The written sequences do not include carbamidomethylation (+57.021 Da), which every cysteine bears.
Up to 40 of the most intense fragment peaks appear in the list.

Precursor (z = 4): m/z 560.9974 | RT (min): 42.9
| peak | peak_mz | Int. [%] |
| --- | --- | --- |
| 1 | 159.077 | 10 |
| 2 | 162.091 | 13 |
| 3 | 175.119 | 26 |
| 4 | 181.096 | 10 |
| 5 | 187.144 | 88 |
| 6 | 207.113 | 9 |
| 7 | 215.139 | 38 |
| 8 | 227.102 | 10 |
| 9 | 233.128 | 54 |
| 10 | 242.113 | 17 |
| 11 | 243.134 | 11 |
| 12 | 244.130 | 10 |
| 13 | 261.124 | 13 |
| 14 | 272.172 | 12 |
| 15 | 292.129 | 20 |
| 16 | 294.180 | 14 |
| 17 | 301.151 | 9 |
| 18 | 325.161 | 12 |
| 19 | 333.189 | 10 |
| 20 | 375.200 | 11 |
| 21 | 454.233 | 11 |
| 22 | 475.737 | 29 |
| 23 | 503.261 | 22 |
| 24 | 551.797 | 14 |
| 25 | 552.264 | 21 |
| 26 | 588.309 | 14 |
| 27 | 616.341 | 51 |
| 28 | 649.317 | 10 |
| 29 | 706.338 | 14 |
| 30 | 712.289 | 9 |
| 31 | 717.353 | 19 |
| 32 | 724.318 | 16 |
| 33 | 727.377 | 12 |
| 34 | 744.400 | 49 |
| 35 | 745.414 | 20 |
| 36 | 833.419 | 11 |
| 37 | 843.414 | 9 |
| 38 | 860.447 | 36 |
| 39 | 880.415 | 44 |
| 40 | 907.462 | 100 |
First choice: ASFNHFDKDHGGALGPEEFK with a calcium ion in place of two protons (+37.947 Da) (unlocalised) - possible
Observed mass: 2239.960 Da
Peak labels:
ion	m/z
b2	159.077
y2	294.180
y5(2+)	325.161
y4	552.264
y5	649.317
y6	706.338

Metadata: The material is from Mus musculus. The sample: strain: C57BL/6; material: jejunum enterocytes. Digestion protease: trypsin. Frag. method: HCD.